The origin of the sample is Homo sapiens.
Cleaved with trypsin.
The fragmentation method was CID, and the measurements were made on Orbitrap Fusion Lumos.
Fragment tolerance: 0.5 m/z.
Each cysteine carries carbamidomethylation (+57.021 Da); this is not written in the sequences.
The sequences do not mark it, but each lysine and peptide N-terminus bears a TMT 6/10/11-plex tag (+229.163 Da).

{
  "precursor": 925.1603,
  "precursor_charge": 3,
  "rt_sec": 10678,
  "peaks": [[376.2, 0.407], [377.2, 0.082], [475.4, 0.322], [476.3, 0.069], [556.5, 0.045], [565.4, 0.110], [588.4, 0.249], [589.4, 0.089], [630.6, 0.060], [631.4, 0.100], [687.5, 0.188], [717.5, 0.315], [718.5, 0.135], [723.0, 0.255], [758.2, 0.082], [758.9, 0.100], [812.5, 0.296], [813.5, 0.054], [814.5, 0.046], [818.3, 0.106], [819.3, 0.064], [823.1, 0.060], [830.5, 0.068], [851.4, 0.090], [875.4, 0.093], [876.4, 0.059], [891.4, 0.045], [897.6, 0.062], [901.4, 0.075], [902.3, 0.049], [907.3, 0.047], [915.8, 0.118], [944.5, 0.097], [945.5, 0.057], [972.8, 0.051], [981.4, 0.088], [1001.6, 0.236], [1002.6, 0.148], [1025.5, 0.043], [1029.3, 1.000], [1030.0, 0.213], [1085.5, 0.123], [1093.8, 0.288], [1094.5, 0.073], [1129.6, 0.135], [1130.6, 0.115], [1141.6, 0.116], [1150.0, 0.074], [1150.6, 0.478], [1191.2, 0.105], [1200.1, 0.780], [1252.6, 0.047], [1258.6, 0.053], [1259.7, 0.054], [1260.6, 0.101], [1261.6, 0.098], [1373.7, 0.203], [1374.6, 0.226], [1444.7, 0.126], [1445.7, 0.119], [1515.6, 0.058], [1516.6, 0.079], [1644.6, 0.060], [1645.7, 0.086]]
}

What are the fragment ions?
376.2  y1
475.4  y2
588.4  y3
717.5  y4
830.5  y5
944.5  y6
1001.6  y7
1258.6  y9
818.3  b5
1129.6  b8
1260.6  b9
1373.7  b10
687.5  b10^2
1444.7  b11
723.0  b11^2
1515.6  b12
915.8  b15^2
1029.3  b17^2
1093.8  b18^2
1150.0  b19^2
1200.1  b20^2
812.5  y5-H2O
901.4  b6-H2O
891.4  a6
565.4  y8^2 or b8^2
377.2  y1 isotope
476.3  y2 isotope
589.4  y3 isotope
718.5  y4 isotope
819.3  b5 isotope
945.5  y6 isotope
1002.6  y7 isotope
1130.6  b8 isotope
1261.6  b9 isotope
1445.7  b11 isotope

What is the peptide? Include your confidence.
NECGQTPLMIAAEQGNLEIVK
Estimated probability: 99%

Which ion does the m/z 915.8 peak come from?
m/z 915.8 corresponds to b15^2, i.e. the first 15 residues (NECGQTPLMIAAEQG), charge 2+.